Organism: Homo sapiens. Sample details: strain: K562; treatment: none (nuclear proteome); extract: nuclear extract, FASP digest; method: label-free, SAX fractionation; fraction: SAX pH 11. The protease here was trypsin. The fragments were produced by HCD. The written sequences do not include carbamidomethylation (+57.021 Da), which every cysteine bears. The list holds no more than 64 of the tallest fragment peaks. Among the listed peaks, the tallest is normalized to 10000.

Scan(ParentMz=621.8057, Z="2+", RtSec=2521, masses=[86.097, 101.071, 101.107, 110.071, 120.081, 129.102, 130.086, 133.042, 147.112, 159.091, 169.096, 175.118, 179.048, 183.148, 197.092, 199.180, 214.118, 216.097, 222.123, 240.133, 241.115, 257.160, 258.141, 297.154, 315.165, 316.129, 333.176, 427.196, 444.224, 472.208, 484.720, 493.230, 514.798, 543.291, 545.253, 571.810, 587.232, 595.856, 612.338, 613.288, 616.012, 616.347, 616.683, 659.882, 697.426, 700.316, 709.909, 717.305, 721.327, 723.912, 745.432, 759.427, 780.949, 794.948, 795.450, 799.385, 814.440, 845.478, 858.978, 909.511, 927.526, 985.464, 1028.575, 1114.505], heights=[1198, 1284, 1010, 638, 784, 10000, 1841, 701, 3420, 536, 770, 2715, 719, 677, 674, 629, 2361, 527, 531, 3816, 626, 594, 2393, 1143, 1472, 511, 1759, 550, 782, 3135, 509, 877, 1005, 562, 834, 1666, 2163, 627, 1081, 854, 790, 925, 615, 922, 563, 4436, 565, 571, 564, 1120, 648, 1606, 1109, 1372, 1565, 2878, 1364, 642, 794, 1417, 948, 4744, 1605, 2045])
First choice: KEWVLDCHR
Conf.: very high, 99%
Next best: none
PTMs: only the fixed ones | Backbone bonds with an ion: 7 of 8 | Protein match: DNA repair protein XRCC1 (XRCC1, P18887) | Protein's organism: Homo sapiens
Peak annotations: 985.464 y7, 700.316 y5, 240.133 b2-H2O, 472.208 y3, 799.385 y6, 175.118 y1, 258.141 b2, 587.232 y4, 1114.505 y8, 86.097 immonium L/I, 101.107 a1, 493.230 y7++, 613.288 precursor-NH3++, 444.224 b3, 133.042 immonium C(cam), 110.071 immonium H, 241.115 b2-NH3, 543.291 b4, 427.196 b3-NH3, 159.091 immonium W, 484.720 y7-NH3++